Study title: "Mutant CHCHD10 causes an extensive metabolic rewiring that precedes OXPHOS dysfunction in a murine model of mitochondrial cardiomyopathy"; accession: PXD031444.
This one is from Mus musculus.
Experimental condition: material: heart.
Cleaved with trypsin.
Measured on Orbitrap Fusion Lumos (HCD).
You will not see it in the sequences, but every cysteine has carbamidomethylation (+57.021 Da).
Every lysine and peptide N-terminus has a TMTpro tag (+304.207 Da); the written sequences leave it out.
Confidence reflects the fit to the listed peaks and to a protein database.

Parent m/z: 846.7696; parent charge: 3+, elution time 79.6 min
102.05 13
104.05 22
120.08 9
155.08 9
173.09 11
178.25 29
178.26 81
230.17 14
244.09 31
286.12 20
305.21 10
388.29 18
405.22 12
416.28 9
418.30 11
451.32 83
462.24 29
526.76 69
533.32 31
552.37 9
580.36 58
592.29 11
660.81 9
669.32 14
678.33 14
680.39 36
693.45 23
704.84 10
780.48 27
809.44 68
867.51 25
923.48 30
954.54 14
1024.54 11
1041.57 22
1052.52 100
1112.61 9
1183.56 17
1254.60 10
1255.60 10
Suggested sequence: LDFENEMATAASSSSLEK - 0.99
PTMs: only the fixed ones
Formula: C96[13C]14H178N22[15N]4O39S
Explained intensity: 66%
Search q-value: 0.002
Observed mass: 2537.287 Da
Residues whose order the peaks leave open: T9-A10
Ion assignments: E immonium 102.05, M immonium 104.05, F immonium 120.08, AT-H2O internal 155.08, AT internal 173.09, EN internal 244.09, intact tag 305.21, b1 418.30, y1 451.32, b2 533.32, y2 580.36, b3 680.39, y3 693.45, y4 780.48, b4 809.44, y5 867.51, b5 923.48, y6 954.54, y7 1041.57, b6 1052.52, y8 1112.61, b7 1183.56, b8 1254.60, b8 13C 1255.60